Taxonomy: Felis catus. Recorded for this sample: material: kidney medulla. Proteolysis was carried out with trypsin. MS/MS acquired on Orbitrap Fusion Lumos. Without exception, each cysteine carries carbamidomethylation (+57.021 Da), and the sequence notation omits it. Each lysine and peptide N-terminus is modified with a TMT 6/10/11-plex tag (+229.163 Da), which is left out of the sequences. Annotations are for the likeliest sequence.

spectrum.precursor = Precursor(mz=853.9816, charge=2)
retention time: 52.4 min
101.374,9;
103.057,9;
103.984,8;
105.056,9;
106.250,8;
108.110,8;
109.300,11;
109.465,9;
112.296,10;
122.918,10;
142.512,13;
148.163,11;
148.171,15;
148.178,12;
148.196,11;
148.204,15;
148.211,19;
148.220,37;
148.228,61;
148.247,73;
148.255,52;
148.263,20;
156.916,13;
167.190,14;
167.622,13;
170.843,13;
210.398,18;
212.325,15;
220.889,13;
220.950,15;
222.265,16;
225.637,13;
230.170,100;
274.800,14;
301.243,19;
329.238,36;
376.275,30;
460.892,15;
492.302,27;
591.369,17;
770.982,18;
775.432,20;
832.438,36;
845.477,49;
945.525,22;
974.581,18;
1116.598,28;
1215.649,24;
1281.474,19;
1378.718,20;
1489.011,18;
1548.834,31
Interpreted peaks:
- 376.275: y1 +K
- 775.432: y5
- 832.438: y6 +G
- 945.525: y7 +L
- 1116.598: y9 +GN
- 1215.649: y10 +V
- 1378.718: y11 +Y
- 329.238: b1 +V
- 492.302: b2 +Y
- 591.369: b3 +V
- 301.243: a1
- 845.477: precursor-NH3++
- 230.170: tag ion
Best candidate: VYVGNLGNNGNK
Conf.: 99%
Formula: C69[13C]8H125N19[15N]2O22
Theoretical neutral mass: 1705.9517 Da
Precursor error: -1.8 ppm
Share of listed intensity explained: 38%
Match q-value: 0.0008
Observed mass: 1705.949 Da